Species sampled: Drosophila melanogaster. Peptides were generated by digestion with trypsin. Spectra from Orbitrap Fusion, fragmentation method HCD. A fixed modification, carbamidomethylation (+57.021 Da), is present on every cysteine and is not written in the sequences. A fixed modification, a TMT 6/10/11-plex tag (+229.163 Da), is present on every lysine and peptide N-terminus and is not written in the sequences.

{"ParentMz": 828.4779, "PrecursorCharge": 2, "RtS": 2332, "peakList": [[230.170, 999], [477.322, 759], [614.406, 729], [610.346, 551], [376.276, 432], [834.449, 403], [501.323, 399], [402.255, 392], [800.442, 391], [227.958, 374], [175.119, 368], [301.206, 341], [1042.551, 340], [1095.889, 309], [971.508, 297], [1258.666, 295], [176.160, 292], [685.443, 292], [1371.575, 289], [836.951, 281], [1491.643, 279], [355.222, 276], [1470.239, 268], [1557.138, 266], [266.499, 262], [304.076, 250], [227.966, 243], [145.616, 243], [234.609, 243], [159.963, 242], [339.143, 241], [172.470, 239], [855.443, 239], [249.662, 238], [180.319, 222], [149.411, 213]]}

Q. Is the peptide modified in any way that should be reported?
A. Nope.

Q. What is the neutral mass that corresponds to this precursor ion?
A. A neutral mass of 1654.941 Da follows from (m/z − 1.00728) × 2.

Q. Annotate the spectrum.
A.
376.276 → y1 +K
477.322 → y2 +T
834.449 → y5 +NQD
971.508 → y6 +H
1042.551 → y7 +A
301.206 → b1 +A
402.255 → b2 +T
501.323 → b3 +V
614.406 → b4 +I
685.443 → b5 +A
230.170 → cleaved tag

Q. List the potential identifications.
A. ATVIAHNQDTK
ID confidence: 0.99
Next best: none found

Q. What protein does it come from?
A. Large ribosomal subunit protein uL2 (RpL8, Q9V3G1), residues 134 to 144; the same sequence is also encoded elsewhere (other genes: 1).

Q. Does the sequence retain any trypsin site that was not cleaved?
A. Count: 0.